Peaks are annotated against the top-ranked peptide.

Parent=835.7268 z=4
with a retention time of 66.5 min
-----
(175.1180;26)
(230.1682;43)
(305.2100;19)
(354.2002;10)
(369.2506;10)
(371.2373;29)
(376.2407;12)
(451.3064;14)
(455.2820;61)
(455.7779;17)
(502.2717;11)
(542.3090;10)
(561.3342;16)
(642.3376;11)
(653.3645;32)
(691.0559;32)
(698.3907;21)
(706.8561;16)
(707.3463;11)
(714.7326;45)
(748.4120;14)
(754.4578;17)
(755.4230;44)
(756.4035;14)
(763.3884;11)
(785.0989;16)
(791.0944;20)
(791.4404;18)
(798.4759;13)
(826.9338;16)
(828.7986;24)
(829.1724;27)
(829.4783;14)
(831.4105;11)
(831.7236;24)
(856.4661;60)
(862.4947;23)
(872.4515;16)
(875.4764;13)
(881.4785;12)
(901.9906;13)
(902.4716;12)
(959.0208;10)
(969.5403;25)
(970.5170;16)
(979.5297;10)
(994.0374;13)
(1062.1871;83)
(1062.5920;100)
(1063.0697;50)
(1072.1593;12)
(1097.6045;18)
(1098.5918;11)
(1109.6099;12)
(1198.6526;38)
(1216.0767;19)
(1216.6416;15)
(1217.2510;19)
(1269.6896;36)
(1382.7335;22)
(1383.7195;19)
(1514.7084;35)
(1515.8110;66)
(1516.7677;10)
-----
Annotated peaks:
y(1): 175.1180
y(3): 371.2373
y(4): 502.2717
y(6): 698.3907
y(7): 755.4230
y(8): 856.4661
y(9): 969.5403
y(10): 1097.6045
y(11): 1198.6526
y(12): 1269.6896
b(3)++: 455.2820
b(5)++: 542.3090
b(16)+++: 862.4947
cleaved tag: 305.2100
Best hit: [TMTpro]-K[TMTpro]GDSSAEELK[TMTpro]LATQLTGPVMPVR
Match probability: 99%
Formula: C128[13C]21H254N32[15N]6O44S
Calculated mass: 3338.9053 Da
Mass error: -8.2 ppm
Species: Homo sapiens
Order not fixed by the main ion series: K1-D3, A6-L11, P18-V19, P21-V22

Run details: Organisms in this study: Homo sapiens and Bos taurus. The sample: strain: Expi293; material: cell line tryptic peptides; treatment: Tris quench. Proteins were cut into peptides with trypsin. Fragmentation was carried out by HCD, with Orbitrap Ascend as the instrument.